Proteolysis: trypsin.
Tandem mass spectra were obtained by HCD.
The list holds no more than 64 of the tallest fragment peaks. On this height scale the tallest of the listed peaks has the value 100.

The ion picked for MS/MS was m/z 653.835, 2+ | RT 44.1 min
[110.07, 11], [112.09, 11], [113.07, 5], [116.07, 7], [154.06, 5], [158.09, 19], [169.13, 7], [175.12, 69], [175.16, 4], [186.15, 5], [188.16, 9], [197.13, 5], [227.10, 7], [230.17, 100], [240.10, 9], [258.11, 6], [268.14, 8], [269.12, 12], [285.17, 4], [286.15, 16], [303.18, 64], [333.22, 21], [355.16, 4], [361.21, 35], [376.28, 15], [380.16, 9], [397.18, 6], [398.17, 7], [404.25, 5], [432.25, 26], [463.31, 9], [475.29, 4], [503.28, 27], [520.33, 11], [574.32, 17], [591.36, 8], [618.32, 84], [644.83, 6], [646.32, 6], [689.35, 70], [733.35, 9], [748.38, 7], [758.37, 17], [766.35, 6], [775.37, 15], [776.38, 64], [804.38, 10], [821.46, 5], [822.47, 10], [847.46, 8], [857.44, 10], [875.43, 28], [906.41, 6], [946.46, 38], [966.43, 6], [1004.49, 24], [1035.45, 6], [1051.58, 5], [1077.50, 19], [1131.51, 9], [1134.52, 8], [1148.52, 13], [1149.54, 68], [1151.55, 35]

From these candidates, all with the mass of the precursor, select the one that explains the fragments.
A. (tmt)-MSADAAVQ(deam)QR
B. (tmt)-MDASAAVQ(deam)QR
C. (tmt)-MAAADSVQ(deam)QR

Candidate C. Matched b and y ions stand at 7 for A, 7 for B and 13 for C.

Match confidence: firm
Fragment assignments: 112.09 -> Imm-R-NH3 | 158.09 -> y1-NH3 | 175.12 -> y1 | 230.17 -> cleaved tag | 258.11 -> internal-Q(deam)Q | 285.17 -> y2-H2O | 286.15 -> y2-NH3 | 303.18 -> y2 | 333.22 -> a1 | 361.21 -> b1 | 404.25 -> a2 | 432.25 -> b2 | 475.29 -> a3 | 503.28 -> b3 | 574.32 -> b4 | 618.32 -> y5 | 644.83 -> prec-H2O²⁺ | 689.35 -> b5 | 733.35 -> y6 | 748.38 -> a6 | 758.37 -> b6-H2O | 776.38 -> b6 | 804.38 -> y7 | 857.44 -> b7-H2O | 946.46 -> y9 | 1004.49 -> b8